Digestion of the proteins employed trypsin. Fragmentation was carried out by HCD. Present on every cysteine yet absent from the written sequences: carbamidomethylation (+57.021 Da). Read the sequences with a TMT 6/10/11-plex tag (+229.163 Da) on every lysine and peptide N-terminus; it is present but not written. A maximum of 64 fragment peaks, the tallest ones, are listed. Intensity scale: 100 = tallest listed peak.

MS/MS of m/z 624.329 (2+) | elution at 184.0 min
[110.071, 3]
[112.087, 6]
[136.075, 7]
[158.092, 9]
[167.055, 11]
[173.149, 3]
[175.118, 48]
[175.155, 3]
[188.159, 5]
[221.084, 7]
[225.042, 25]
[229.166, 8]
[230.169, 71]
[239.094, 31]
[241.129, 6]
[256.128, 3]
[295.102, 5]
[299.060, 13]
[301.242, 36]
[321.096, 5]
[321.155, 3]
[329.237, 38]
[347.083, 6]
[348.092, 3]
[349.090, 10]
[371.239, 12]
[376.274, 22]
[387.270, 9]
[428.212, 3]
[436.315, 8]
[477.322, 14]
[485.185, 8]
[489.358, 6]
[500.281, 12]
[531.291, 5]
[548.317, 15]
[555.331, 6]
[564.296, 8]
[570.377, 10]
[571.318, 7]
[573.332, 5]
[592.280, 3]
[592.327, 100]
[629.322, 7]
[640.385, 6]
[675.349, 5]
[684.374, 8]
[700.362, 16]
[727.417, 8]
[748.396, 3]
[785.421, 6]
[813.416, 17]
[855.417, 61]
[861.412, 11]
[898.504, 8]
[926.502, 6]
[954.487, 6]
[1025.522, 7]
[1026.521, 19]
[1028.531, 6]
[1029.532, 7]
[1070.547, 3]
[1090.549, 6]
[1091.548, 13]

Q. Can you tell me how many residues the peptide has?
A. Its length is 8 residues.

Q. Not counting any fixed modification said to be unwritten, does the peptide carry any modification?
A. Yes; oxidation on M7.

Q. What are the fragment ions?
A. 175.118 = y1; 329.237 = b1; 555.331 = b3; 684.374 = b4; 813.416 = b5; 926.502 = b6; 158.092 = y1-NH3; 371.239 = y3-CH4SO; 500.281 = y4-CH4SO; 629.322 = y5-CH4SO; 855.417 = y7-CH4SO; 301.242 = a1; 785.421 = a5; 898.504 = a6; 592.327 = p-CH4SO^2; 485.185 = internal PEEE; 112.087 = imm R-NH3; 230.169 = whole tag

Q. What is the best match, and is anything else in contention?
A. VPEEEIM[Oxidation]R
Probability: 99%

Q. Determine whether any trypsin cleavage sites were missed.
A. Zero.

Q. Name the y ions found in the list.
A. y1.

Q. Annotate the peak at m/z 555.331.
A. Ion b3 is the peak at m/z 555.331: the first 3 residues (VPE), charge 1+.